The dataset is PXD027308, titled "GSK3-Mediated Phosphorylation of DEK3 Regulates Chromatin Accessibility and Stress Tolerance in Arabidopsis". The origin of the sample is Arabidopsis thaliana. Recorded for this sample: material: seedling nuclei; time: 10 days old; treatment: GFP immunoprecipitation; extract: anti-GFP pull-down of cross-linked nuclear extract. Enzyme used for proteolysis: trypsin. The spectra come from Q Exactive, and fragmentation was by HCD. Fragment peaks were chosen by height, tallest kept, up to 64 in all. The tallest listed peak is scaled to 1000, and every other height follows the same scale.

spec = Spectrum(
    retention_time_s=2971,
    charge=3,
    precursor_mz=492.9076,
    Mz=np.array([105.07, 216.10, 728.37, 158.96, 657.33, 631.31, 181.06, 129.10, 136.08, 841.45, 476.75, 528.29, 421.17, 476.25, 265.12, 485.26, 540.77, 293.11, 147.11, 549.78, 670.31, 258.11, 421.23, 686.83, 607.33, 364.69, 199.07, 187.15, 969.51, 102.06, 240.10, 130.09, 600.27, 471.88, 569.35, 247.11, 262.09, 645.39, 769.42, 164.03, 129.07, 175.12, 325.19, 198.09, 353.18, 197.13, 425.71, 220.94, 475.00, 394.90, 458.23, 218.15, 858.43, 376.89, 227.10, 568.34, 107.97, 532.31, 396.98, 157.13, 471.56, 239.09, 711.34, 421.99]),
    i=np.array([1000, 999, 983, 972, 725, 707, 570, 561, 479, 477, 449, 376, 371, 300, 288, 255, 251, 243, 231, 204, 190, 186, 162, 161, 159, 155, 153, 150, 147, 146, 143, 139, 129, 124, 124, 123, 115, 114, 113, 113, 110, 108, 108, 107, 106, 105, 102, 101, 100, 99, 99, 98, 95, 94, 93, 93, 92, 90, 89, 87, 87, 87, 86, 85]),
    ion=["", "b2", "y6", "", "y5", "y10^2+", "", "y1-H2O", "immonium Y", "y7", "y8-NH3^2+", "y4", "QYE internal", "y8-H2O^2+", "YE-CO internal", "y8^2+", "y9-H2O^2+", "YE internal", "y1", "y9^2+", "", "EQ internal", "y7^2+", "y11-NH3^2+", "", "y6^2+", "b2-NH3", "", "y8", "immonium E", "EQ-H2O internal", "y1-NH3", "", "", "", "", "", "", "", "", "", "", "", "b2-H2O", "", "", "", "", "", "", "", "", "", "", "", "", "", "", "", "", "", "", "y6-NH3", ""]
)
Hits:
* SQYEQLAEQN[Ammonia-loss]RK, 0.50
* SQYEQLAEQ[Ammonia-loss]NRK, 0.20
The doubt is over which residue is modified.
Measured neutral mass: 1475.701 Da